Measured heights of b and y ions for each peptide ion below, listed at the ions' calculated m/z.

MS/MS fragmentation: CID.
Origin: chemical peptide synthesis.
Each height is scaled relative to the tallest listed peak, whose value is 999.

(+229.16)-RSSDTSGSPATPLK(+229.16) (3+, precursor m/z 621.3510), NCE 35
280.67 10 (b3 2+)
293.71 140 (y3 2+)
338.18 240 (b4 2+)
344.23 70 (y4 2+)
376.28 180 (y1)
428.28 70 (y6 2+)
432.22 20 (b6 2+)
460.74 30 (b7 2+)
471.79 10 (y7 2+)
473.30 10 (b2)
489.36 150 (y2)
504.25 260 (b8 2+)
543.82 70 (y9 2+)
552.78 60 (b9 2+)
560.34 10 (b3)
586.41 999 (y3)
588.30 360 (b10 2+)
594.35 20 (y10 2+)
638.82 819 (b11 2+)
675.36 40 (b4)
687.46 190 (y4)
738.89 20 (y13 2+)
743.89 90 (b13 2+)
758.50 50 (y5)
776.41 50 (b5)
855.55 110 (y6)
920.46 20 (b7)
942.58 10 (y7)
1007.50 170 (b8)
1175.59 50 (b10)
1187.68 40 (y10)
1276.63 50 (b11)

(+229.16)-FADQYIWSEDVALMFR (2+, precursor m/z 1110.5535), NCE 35
377.24 170 (b1)
448.28 90 (b2)
453.23 50 (y3)
490.75 20 (y8 2+)
563.30 999 (b3)
566.31 40 (y4)
637.35 80 (y5)
691.36 260 (b4)
736.42 659 (y6)
765.38 20 (y12 2+)
829.41 10 (y13 2+)
851.44 140 (y7)
854.42 490 (b5)
922.44 40 (y15 2+)
967.51 539 (b6)
980.49 120 (y8)
1067.52 380 (y9)
1153.59 170 (b7)
1240.62 40 (b8)
1253.60 380 (y10)
1366.68 160 (y11)
1369.66 120 (b9)
1484.69 320 (b10)
1529.75 100 (y12)
1583.76 50 (b11)
1654.80 50 (b12)
1657.80 220 (y13)
1767.88 40 (b13)
1772.83 30 (y14)
1843.87 40 (y15)
1898.92 30 (b14)

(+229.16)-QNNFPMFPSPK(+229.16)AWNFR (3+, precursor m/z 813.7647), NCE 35
358.23 77 (b1)
436.23 38 (y3)
472.27 77 (b2)
525.81 77 (y6 2+)
574.33 307 (y7 2+)
586.31 346 (b3)
617.85 38 (y8 2+)
622.31 77 (y4)
666.37 999 (y9 2+)
693.35 77 (y5)
733.38 577 (b4)
739.91 461 (y10 2+)
805.43 115 (y11 2+)
830.44 77 (b5)
853.96 615 (y12 2+)
873.97 115 (b11 2+)
909.49 115 (b12 2+)
927.49 115 (y13 2+)
961.48 423 (b6)
984.51 192 (y14 2+)
1002.53 38 (b13 2+)
1041.53 269 (y15 2+)
1050.60 38 (y6)
1059.55 154 (b14 2+)
1108.54 346 (b7)
1133.09 307 (b15 2+)
1147.66 154 (y7)
1234.69 115 (y8)
1292.63 77 (b9)
1331.74 461 (y9)
1478.81 38 (y10)
1706.90 115 (y12)

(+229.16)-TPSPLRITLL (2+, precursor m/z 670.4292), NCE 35
331.22 320 (b1)
441.27 140 (b6 2+)
497.82 40 (b7 2+)
515.30 110 (b3)
548.34 160 (b8 2+)
604.88 220 (b9 2+)
615.42 20 (y5)
725.44 50 (b5)
825.56 60 (y7)
912.59 30 (y8)
1009.64 999 (y9)
1095.67 20 (b8)

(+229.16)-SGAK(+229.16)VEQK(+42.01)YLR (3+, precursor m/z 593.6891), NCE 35
175.12 60 (y1)
288.20 30 (y2)
317.20 50 (b1)
374.22 30 (b2)
401.76 200 (b4 2+)
445.26 50 (b3)
451.27 230 (y3)
515.82 420 (b6 2+)
579.85 280 (b7 2+)
621.37 50 (y4)
664.90 999 (b8 2+)
667.90 70 (y8 2+)
703.42 50 (y9 2+)
731.93 360 (y10 2+)
746.43 939 (b9 2+)
749.43 290 (y5)
802.52 440 (b4)
878.47 100 (y6)
901.59 20 (b5)
977.54 60 (y7)
1030.63 20 (b6)
1158.69 20 (b7)

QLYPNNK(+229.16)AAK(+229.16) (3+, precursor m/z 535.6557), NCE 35
224.16 30 (y2 2+)
242.15 60 (b2)
259.68 10 (y3 2+)
376.28 190 (y1)
405.21 150 (b3)
438.31 90 (y4 2+)
447.31 170 (y2)
495.33 100 (y5 2+)
502.27 70 (b4)
518.35 450 (y3)
544.31 20 (b7 2+)
552.35 50 (y6 2+)
579.83 40 (b8 2+)
600.88 999 (y7 2+)
615.35 30 (b9 2+)
616.31 40 (b5)
682.41 460 (y8 2+)
730.35 30 (b6)
738.95 30 (y9 2+)

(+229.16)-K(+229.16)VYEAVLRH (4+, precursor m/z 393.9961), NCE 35
156.08 80 (y1)
213.13 40 (y3 2+)
262.67 80 (y4 2+)
294.22 10 (b1 2+)
298.19 80 (y5 2+)
312.18 60 (y2)
329.52 20 (y8 3+)
343.75 100 (b2 2+)
425.26 609 (y3)
473.30 480 (b8 3+)
489.80 629 (b4 2+)
524.33 120 (y4)
525.32 999 (b5 2+)
574.86 110 (b6 2+)
595.37 40 (y5)
631.40 20 (b7 2+)

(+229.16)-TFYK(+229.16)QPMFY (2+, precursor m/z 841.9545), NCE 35
329.15 50 (y2)
331.22 70 (b1)
460.19 20 (y3)
478.29 70 (b2)
499.81 150 (b4 2+)
557.24 90 (y4)
563.84 719 (b5 2+)
612.36 140 (b6 2+)
641.35 80 (b3)
677.88 789 (b7 2+)
685.30 20 (y5)
751.42 999 (b8 2+)
998.61 160 (b4)
1042.56 120 (y6)
1126.67 370 (b5)
1205.62 110 (y7)
1352.69 110 (y8)
1354.76 20 (b7)

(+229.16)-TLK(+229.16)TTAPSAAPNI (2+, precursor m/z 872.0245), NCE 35
343.20 120 (y3)
414.23 20 (y4)
537.85 90 (b6 2+)
629.89 70 (b8 2+)
665.41 310 (b9 2+)
669.36 100 (y7)
700.93 999 (b10 2+)
740.39 20 (y8)
749.46 20 (b11 2+)
801.56 20 (b3)
806.48 230 (b12 2+)
841.44 30 (y9)
902.61 10 (b4)
1003.66 30 (b5)
1074.69 230 (b6)
1258.78 20 (b8)
1329.81 70 (b9)
1400.85 270 (b10)